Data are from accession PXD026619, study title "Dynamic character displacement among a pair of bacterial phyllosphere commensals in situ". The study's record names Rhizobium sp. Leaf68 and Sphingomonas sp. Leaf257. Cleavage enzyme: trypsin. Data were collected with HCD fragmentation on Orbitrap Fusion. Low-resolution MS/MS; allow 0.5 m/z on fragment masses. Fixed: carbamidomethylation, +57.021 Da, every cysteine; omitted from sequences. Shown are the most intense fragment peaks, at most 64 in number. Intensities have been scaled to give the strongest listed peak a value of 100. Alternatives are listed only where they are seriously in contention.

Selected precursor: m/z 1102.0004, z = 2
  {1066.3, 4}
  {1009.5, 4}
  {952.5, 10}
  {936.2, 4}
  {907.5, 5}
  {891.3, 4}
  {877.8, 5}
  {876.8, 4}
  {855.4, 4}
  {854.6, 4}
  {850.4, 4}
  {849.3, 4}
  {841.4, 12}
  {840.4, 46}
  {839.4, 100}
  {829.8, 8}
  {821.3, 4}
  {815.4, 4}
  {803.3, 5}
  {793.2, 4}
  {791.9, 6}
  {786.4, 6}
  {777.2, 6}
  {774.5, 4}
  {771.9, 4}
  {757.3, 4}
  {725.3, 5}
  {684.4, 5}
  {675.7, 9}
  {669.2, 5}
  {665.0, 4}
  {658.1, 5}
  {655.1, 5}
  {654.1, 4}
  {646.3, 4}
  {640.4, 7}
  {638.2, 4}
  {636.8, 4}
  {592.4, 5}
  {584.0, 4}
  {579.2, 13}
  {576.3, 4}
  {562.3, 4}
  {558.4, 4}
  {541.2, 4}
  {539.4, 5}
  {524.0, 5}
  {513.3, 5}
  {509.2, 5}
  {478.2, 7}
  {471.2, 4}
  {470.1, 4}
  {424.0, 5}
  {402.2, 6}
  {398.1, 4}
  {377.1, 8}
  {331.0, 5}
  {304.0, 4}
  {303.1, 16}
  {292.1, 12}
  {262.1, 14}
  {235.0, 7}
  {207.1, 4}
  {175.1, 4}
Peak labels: 175.1 -> y1+; 207.1 -> a2+; 235.0 -> b2+; 262.1 -> y2+; 292.1 -> b3+; 478.2 -> y4+; 562.3 -> y5-NH3+; 579.2 -> y5+; 725.3 -> y6-NH3+; 839.4 -> y7+; 840.4 -> y7+ isotope; 850.4 -> b9+; 952.5 -> y8+
Candidate: AYGICGGNGQCLIPYTTDSR (99%)
Modifications: only the fixed ones; Calculated mass: 2201.9834 Da; Precursor error: +1.3 ppm; Intensity explained: 47%; Neutral mass: 2201.986 Da; Stretches of unproven order: A1-Y2, I4-G9, Q10-L12, P14-Y15, T17-D18